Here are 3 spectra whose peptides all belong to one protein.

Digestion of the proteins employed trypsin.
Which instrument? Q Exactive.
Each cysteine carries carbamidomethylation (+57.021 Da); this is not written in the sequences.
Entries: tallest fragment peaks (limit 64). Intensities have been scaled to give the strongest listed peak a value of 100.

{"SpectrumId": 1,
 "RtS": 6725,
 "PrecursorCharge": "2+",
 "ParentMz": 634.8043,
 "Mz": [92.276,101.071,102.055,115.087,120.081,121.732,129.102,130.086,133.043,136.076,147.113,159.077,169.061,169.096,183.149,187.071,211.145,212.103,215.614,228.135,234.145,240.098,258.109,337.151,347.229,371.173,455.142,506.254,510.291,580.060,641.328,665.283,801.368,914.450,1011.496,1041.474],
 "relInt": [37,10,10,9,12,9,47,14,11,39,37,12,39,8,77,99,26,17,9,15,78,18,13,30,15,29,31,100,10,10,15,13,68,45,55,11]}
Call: EGAPLCMYISK
Match confidence: 99%
What each peak is: 102.055 -> a1 | 129.102 -> y1-H2O | 130.086 -> y1-NH3 | 133.043 -> imm. C(cam) | 136.076 -> imm. Y | 147.113 -> y1 | 159.077 -> a2 | 169.061 -> b2-H2O | 169.096 -> internal AP | 183.149 -> internal PL-CO | 187.071 -> b2 | 211.145 -> internal PL | 234.145 -> y2 | 240.098 -> b3-H2O | 258.109 -> b3 | 337.151 -> b4-H2O | 347.229 -> y3 | 371.173 -> internal PLC | 455.142 -> internal CMY | 506.254 -> y8^2 | 510.291 -> y4 | 641.328 -> y5 | 665.283 -> internal PLCMY | 801.368 -> y6 | 914.450 -> y7 | 1011.496 -> y8

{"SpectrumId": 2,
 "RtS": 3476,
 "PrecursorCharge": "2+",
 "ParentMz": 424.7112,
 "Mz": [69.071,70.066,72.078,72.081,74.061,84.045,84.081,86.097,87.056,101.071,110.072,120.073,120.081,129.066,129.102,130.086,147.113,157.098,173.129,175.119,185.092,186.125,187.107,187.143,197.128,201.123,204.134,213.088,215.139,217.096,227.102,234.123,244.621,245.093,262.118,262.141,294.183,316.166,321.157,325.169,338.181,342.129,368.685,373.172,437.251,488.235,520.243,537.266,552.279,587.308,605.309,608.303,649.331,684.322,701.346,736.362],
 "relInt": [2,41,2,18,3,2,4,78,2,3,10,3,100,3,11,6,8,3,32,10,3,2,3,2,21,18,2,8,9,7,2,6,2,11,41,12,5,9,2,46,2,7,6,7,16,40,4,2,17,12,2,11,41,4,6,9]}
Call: FNVPEDK
Match confidence: 99%
What each peak is: 70.066 -> imm. P | 72.081 -> imm. V | 84.045 -> imm. E-H2O | 84.081 -> imm. K-NH3 | 87.056 -> imm. N | 120.081 -> imm. F | 129.102 -> y1-H2O | 130.086 -> y1-NH3 | 147.113 -> y1 | 197.128 -> internal VP | 227.102 -> internal PE | 234.123 -> a2 | 244.621 -> y4^2 | 245.093 -> b2-NH3 | 262.118 -> b2 | 262.141 -> y2 | 342.129 -> internal PED | 373.172 -> y3-H2O | 488.235 -> y4 | 587.308 -> y5 | 684.322 -> y6-NH3 | 701.346 -> y6

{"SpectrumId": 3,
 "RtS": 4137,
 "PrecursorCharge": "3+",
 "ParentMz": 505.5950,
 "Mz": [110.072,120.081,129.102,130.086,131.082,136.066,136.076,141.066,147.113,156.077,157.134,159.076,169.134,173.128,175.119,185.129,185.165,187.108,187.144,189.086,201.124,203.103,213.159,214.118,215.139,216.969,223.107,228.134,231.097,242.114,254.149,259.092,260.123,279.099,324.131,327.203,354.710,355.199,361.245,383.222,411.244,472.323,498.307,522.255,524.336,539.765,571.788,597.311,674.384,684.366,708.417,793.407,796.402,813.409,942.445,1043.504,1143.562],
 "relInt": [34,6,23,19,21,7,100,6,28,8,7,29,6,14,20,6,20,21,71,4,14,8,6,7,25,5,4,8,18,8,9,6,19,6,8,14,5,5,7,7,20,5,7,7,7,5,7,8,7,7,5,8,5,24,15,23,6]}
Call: TGTIVTEEDAHTIK
Match confidence: 99%
What each peak is: 110.072 -> imm. H | 129.102 -> y1-H2O | 130.086 -> y1-NH3 | 131.082 -> a2 | 141.066 -> b2-H2O | 147.113 -> y1 | 159.076 -> b2 | 242.114 -> b3-H2O | 260.123 -> b3 | 324.131 -> internal DAH | 355.199 -> b4-H2O | 361.245 -> y3 | 498.307 -> y4 | 522.255 -> y9^2 | 571.788 -> y10^2 | 684.366 -> y6 | 813.409 -> y7 | 942.445 -> y8 | 1043.504 -> y9

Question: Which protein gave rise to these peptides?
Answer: Translation factor tu domain 2 (THAPSDRAFT_269148, B8C469, Thalassiosira pseudonana).

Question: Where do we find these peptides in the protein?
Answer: FNVPEDK (228-234), EGAPLCMYISK (368-378), TGTIVTEEDAHTIK (460-473).

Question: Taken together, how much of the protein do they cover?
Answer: Sequence coverage: 32/835 residues, 4%.